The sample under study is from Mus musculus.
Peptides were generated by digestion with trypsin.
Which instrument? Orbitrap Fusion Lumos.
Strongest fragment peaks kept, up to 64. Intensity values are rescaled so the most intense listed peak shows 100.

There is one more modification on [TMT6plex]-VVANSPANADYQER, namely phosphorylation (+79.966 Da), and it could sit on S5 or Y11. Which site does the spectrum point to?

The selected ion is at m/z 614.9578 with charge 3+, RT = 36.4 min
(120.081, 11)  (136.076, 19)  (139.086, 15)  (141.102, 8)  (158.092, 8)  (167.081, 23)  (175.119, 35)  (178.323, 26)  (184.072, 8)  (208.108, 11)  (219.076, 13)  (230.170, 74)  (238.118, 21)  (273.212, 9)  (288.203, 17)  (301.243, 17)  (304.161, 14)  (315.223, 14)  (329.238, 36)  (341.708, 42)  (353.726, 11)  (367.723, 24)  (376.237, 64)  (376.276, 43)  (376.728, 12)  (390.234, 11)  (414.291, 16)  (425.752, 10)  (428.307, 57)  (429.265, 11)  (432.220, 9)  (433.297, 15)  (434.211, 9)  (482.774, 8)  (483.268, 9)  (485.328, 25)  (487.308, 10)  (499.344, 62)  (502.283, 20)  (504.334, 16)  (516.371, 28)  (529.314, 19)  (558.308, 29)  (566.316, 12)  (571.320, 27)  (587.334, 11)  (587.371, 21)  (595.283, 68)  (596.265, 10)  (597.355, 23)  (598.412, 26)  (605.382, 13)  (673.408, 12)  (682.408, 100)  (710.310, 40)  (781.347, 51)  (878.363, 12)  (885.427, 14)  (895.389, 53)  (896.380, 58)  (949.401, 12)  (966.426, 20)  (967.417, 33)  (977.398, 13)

The peptide is [TMT6plex]-VVANS[Phospho]PANADYQER; the site is S5. It is S5, and not Y11, that fits y4 at 595.283, y6 at 781.347 and y7 at 895.389.

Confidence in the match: 0.99
Fragment annotation: 682.41 b5-H3PO4 | 230.17 tag ion | 595.28 y4 | 499.34 b3 | 428.31 b2 | 895.39 y7 | 781.35 y6 | 710.31 y5 | 329.24 b1 | 175.12 y1 | 966.43 y8 | 136.08 immonium Y | 301.24 a1 | 304.16 y2 | 949.40 y8-NH3 | 878.36 y7-NH3 | 432.22 y3 | 158.09 y1-NH3